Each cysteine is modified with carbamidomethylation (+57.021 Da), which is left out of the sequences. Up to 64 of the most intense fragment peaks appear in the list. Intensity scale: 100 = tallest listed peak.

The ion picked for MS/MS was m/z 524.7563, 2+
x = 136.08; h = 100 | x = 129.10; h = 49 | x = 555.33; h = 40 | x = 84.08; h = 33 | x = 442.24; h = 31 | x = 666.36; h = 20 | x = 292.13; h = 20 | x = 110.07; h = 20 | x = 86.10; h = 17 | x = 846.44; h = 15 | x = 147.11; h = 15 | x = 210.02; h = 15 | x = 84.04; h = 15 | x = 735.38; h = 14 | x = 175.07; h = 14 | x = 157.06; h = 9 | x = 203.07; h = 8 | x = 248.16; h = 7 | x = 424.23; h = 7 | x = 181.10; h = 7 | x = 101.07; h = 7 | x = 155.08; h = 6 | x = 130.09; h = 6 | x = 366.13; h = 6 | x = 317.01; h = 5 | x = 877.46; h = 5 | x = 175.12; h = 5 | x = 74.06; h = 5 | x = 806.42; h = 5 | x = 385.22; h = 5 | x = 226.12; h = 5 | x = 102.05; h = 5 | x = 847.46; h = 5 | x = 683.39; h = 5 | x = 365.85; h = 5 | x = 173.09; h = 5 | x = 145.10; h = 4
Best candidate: SDYQLGHTK
Confidence: very strong, 99%
Modifications: none; Formula: C45H69N13O16; Mass error: -0.5 ppm; Matched intensity: 81%; Bonds covered: 7 of 8; Protein: Myosin-VIIa (ck, Q9V3Z6); Residues: 709-717; Taxon: Drosophila melanogaster; Precursor neutral mass: 1047.498 Da
Fragment matches: y1 +K (147.11); y2 +T (248.16); y3 +H (385.22); y4 +G (442.24); y5 +L (555.33); y6 +Q (683.39); y7 +Y (846.44); b2 +SD (203.07); b3 +Y (366.13); y1-H2O (129.10); y1-NH3 (130.09); y4-H2O (424.23); y6-NH3 (666.36); a2 (175.07); int(YQ) (292.13); immonium T (74.06); immonium Q-NH3 (84.04); immonium K-NH3 (84.08); immonium L/I (86.10); immonium Q (101.07); immonium H (110.07); immonium Y (136.08)

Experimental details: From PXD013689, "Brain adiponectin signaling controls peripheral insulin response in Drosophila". Organism: Drosophila melanogaster. Sample conditions: material: whole larvae lysate; extract: anti-Myc immunoprecipitation. Protease used: trypsin. Acquired on Q Exactive.